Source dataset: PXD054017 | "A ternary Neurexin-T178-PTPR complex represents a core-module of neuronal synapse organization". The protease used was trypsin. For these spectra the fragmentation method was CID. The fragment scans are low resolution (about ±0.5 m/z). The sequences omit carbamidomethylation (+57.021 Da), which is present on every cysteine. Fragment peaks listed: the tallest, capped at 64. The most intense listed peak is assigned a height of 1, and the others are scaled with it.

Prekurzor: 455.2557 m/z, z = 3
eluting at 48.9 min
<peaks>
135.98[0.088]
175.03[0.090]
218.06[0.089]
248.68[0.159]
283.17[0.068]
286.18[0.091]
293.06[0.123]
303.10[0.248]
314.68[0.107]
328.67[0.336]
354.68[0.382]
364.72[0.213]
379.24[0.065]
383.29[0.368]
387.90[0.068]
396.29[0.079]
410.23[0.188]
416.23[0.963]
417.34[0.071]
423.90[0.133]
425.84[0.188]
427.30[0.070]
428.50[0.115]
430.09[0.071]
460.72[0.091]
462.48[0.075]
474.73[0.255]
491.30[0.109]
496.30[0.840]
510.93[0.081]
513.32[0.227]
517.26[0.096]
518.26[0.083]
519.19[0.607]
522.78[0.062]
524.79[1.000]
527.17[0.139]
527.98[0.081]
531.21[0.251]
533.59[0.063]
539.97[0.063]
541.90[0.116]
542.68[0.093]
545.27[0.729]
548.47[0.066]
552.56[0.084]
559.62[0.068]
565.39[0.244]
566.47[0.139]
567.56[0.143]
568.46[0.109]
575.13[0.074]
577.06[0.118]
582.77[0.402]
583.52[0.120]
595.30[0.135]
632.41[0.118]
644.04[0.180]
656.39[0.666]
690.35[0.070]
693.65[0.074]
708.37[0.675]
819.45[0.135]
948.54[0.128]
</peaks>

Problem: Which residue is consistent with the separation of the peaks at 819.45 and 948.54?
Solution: The step is 129.09; glutamate (E) has residue mass 129.04 and matches it.

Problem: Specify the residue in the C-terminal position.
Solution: R = arginine.

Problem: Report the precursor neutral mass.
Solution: Computed: 1362.745 Da. Method: (m/z − 1.00728) × 3.

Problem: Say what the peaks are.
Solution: 135.98 (immonium Y); 175.03 (y1); 248.68 (b4 2+); 286.18 (y2-NH3); 303.10 (y2); 328.67 (b5 2+); 354.68 (y5 2+); 383.29 (b3); 410.23 (b6 2+); 416.23 (y3); 417.34 (y3 isotope); 425.84 (y6-H2O 2+); 474.73 (b7 2+); 491.30 (y7 2+); 496.30 (b4); 531.21 (b8 2+); 545.27 (y4); 595.30 (b9 2+ or y9-H2O 2+); 656.39 (b5); 690.35 (y5-H2O); 708.37 (y5); 819.45 (b6); 948.54 (b7)

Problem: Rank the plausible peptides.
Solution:
1. RLILCYEIQR: 0.99

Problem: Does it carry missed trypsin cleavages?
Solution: 1 skipped, after R1.